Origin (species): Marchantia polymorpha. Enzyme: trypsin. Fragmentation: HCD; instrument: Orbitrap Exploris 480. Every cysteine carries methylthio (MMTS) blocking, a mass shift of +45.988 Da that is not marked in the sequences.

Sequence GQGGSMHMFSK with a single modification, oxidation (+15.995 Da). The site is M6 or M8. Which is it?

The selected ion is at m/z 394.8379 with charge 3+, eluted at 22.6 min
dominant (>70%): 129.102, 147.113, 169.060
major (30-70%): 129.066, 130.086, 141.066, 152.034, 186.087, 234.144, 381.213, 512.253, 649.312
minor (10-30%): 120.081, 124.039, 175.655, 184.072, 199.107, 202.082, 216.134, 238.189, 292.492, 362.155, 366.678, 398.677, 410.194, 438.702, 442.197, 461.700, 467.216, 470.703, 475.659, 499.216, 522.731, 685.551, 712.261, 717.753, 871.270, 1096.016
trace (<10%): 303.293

The modification is assigned to M6: GQGGSM[+15.9949]HMFSK. The fragment evidence, y4 at 512.253 and y5 at 649.312, agrees with M6 but not with M8.

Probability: 99%
Peak assignments:
147.113 → y1
234.144 → y2
381.213 → y3
512.253 → y4
649.312 → y5
398.677 → y6^2
442.197 → y7^2
470.703 → y8^2
499.216 → y9^2
186.087 → b2
129.102 → y1-H2O
130.086 → y1-NH3
216.134 → y2-H2O
366.678 → y6-CH4SO^2
410.194 → y7-CH4SO^2
438.702 → y8-CH4SO^2
461.700 → y8-H2O^2
467.216 → y9-CH4SO^2
169.060 → b2-NH3
184.072 → internal-GGS-H2O
202.082 → internal-GGS
120.081 → F immonium